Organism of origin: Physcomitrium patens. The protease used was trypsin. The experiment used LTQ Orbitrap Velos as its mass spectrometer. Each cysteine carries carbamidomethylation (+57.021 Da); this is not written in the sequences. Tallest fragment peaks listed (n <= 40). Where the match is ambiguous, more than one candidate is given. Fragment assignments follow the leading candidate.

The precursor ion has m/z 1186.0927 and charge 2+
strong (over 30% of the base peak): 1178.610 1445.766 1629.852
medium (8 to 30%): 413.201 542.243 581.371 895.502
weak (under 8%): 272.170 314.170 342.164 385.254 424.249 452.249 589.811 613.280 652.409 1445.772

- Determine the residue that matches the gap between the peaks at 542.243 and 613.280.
  The step is 71.037; alanine (A) has residue mass 71.037 and matches it.

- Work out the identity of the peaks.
  272.170 (y(2) +PR), 385.254 (y(3) +L), 581.371 (y(5) +PV), 652.409 (y(6) +A), 895.502 (y(8) +NE), 1178.610 (y(11) +PAD), 589.811 (y(11)++), 1445.772 (y(14) +PGL), 1629.852 (y(16) +PS), 342.164 (b(3) +[Acetyl]-ADI), 413.201 (b(4) +A), 542.243 (b(5) +E), 613.280 (b(6) +A), 314.170 (a(3)), 452.249 (internal-PSPGL)

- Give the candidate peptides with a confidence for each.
    [Acetyl]-ADIAEAEPSPGLPADNEAPVLPR - 0.99

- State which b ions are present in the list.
  b3, b4, b5 and b6.